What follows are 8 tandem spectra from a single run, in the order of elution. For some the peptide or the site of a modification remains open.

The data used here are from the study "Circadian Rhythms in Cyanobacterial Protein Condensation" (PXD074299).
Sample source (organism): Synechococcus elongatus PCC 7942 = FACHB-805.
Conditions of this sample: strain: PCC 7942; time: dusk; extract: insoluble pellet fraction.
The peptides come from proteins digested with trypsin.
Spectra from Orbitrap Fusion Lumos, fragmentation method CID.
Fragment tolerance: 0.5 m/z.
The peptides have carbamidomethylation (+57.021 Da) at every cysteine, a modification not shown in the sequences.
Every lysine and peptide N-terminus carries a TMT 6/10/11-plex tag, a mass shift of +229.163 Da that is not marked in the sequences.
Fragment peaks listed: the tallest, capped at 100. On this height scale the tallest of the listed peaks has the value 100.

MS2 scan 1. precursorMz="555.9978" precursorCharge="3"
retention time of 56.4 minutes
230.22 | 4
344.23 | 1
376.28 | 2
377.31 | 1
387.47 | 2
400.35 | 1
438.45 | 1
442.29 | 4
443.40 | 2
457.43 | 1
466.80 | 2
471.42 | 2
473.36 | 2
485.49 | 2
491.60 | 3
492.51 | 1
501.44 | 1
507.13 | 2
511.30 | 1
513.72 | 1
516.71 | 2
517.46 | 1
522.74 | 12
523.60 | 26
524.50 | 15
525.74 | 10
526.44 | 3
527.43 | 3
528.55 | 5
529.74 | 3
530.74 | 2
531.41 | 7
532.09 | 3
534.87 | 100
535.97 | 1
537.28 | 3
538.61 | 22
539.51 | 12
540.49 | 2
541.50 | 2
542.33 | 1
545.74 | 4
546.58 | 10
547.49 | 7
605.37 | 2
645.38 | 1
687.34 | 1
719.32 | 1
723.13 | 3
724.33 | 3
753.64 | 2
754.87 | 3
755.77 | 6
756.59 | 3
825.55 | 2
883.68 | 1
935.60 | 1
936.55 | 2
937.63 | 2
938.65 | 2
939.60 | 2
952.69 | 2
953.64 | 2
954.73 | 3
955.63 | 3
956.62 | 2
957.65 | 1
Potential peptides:
- M(+15.99)LDEQAKK, very weak
Labelled peaks: 376.28 [y1+]; 466.80 [y4++]; 522.74 [y5-H2O++ or y5-NH3++]; 531.41 [y5++]; 605.37 [b3+]

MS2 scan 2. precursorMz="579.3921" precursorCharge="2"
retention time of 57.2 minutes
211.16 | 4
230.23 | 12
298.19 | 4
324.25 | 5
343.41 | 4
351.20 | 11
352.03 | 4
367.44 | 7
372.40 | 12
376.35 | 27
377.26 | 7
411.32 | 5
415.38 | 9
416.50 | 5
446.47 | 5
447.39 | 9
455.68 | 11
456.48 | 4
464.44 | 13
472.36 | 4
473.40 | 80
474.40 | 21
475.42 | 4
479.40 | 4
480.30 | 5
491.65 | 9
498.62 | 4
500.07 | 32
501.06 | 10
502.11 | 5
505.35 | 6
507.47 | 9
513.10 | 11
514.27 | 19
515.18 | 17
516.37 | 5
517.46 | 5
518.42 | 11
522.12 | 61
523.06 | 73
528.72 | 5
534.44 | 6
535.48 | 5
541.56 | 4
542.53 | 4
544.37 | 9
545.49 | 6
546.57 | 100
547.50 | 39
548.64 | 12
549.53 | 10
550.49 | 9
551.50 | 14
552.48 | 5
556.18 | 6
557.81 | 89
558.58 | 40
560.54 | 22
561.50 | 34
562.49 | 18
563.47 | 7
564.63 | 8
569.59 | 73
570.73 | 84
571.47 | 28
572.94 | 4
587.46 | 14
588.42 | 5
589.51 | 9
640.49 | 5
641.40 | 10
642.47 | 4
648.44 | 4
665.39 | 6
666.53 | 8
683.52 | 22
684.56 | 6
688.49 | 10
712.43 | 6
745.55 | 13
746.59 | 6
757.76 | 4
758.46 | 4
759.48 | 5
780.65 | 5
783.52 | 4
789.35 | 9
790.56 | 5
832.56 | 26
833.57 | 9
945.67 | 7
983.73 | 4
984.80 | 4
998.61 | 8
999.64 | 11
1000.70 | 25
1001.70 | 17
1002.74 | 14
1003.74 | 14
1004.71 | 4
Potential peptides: unassigned

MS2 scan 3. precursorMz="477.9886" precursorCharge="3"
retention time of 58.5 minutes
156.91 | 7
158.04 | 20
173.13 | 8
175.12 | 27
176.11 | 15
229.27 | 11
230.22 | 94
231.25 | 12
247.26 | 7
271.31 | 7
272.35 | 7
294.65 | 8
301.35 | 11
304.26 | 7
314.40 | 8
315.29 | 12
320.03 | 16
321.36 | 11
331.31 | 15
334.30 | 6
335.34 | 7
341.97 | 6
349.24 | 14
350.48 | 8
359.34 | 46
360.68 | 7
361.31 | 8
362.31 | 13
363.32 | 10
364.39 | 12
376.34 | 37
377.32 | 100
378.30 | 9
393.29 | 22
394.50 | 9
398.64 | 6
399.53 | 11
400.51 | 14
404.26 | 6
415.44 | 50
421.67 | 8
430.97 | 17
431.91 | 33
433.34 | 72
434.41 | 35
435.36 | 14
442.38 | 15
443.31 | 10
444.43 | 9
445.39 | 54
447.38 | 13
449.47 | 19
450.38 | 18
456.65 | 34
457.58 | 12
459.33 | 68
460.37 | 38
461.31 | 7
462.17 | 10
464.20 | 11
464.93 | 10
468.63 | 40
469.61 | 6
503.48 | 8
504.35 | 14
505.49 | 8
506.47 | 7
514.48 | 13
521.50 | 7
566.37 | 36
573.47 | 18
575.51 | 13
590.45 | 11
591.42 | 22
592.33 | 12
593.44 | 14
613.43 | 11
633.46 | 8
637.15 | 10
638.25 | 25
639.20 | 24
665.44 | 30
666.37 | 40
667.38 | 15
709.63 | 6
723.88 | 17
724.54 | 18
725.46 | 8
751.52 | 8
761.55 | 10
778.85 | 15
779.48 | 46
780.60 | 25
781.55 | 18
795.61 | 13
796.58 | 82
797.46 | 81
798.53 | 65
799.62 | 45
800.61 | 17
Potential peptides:
- KLVEAGK, weak
Labelled peaks: 376.34 [y1+]; 400.51 [b3++]; 433.34 [y2+]; 464.93 [b4++]; 504.35 [y3+]; 633.46 [y4+]

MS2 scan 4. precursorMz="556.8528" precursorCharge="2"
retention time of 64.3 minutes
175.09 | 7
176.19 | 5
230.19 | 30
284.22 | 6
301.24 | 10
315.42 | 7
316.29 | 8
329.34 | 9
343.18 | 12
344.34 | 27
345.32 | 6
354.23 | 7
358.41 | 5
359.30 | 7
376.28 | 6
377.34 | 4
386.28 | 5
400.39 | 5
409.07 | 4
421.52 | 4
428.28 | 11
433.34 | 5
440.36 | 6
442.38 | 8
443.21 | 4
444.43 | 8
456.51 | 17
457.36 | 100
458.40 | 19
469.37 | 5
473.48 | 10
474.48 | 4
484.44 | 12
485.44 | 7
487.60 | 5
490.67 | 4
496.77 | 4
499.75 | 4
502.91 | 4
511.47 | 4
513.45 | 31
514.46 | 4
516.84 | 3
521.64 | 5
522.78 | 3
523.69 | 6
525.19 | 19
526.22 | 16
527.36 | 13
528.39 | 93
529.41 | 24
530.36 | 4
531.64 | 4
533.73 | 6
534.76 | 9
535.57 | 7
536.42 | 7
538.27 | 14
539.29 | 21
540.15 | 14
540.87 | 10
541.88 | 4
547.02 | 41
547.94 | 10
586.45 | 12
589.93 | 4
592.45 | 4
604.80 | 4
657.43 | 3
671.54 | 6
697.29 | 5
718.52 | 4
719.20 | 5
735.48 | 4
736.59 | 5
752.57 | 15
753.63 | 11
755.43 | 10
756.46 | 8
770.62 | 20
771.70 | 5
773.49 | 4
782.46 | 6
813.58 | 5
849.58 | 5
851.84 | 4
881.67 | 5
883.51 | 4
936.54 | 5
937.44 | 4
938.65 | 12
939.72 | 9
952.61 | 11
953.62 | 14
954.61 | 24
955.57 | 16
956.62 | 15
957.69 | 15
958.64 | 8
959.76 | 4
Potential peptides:
- LLAPQVSR, moderate
Labelled peaks: 175.09 [y1+]; 315.42 [a1+]; 329.34 [y6++]; 343.18 [b1+ or y3-H2O+]; 344.34 [y3-NH3+]; 428.28 [a2+]; 456.51 [b2+]; 586.45 [y5+]; 657.43 [y6+]; 735.48 [b5-NH3+]; 752.57 [b5+]; 770.62 [y7+]; 771.70 [y7+ isotope]; 938.65 [b7+]; 939.72 [b7+ isotope]

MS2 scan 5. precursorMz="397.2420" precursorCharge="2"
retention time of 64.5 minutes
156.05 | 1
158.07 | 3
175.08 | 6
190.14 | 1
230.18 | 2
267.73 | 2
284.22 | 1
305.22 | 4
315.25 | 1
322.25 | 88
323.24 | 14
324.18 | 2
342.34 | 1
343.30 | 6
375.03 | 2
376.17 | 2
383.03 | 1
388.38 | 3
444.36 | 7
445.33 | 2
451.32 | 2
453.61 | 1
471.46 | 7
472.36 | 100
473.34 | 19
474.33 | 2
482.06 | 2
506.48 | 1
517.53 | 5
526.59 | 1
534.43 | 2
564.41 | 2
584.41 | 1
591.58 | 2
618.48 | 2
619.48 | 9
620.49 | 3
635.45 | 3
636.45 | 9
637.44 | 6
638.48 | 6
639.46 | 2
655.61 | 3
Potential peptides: no confident match

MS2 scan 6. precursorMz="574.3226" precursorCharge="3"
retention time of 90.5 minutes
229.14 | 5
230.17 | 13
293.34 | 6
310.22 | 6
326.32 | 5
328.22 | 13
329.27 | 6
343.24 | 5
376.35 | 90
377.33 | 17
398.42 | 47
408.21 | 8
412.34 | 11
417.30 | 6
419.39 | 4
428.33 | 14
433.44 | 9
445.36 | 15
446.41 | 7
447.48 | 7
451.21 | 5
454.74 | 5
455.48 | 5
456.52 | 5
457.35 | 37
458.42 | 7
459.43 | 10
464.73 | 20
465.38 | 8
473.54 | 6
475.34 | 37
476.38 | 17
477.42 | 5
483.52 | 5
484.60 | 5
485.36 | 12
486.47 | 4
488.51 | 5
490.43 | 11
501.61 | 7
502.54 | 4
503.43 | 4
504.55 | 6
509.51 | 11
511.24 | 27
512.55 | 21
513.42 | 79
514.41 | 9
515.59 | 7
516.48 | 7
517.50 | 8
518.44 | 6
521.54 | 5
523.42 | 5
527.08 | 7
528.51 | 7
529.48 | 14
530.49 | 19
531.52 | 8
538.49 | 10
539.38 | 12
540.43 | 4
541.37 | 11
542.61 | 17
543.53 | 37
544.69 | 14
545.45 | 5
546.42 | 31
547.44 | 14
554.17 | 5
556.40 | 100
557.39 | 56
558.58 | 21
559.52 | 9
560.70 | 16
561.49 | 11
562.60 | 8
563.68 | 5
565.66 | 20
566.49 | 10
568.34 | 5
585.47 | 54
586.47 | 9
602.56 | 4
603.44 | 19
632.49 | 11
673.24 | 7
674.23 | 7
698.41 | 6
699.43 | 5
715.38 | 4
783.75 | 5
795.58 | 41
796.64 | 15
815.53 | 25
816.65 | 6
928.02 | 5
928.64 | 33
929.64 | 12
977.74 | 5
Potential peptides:
- M(+15.99)SQSIDLDIPK, weak
Labelled peaks: 376.35 [y1+]; 408.21 [y5++]; 445.36 [b6-H2O++]; 465.38 [y6++]; 473.54 [y2+]; 511.24 [b7++]; 565.66 [y8++]

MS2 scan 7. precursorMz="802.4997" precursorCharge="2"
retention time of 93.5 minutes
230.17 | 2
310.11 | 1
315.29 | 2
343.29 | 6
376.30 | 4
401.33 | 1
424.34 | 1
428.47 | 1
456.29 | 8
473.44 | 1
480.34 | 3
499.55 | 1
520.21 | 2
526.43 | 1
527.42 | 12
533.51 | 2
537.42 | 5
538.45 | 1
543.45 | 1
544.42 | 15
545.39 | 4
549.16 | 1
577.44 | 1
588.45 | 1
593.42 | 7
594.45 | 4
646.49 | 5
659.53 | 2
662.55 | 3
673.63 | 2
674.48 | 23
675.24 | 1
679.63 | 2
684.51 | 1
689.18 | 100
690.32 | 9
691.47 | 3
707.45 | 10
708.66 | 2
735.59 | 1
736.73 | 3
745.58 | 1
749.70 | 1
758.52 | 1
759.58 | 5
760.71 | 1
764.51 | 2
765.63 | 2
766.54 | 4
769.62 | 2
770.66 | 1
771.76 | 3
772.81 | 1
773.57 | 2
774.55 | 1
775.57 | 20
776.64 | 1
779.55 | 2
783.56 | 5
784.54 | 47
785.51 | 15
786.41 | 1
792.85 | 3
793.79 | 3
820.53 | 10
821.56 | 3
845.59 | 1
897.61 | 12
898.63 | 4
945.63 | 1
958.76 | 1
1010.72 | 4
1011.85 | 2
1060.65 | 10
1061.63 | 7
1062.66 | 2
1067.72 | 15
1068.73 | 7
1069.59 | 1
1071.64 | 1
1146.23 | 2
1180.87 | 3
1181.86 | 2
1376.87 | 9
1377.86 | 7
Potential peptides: unidentified

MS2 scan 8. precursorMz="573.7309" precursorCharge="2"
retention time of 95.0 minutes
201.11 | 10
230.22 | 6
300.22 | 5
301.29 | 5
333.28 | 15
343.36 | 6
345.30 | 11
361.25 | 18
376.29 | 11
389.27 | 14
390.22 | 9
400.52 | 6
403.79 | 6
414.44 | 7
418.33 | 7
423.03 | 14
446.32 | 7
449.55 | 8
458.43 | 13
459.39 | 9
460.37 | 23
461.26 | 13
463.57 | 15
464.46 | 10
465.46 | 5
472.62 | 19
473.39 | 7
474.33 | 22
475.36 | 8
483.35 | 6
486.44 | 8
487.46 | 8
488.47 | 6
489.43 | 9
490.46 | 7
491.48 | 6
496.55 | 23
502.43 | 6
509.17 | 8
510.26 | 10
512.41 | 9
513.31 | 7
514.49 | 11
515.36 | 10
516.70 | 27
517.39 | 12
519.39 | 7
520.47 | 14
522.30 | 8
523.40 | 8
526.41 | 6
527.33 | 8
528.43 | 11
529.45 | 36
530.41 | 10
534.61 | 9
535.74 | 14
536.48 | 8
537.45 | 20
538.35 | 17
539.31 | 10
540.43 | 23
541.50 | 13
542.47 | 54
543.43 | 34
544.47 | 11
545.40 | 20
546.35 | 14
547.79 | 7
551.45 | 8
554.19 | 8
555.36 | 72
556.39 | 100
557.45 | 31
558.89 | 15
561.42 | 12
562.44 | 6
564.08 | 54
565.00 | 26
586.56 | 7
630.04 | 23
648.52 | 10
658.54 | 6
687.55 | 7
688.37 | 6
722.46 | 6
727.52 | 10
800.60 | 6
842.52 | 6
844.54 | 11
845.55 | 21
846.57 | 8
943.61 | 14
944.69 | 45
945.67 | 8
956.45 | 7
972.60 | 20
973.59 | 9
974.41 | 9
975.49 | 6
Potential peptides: no confident match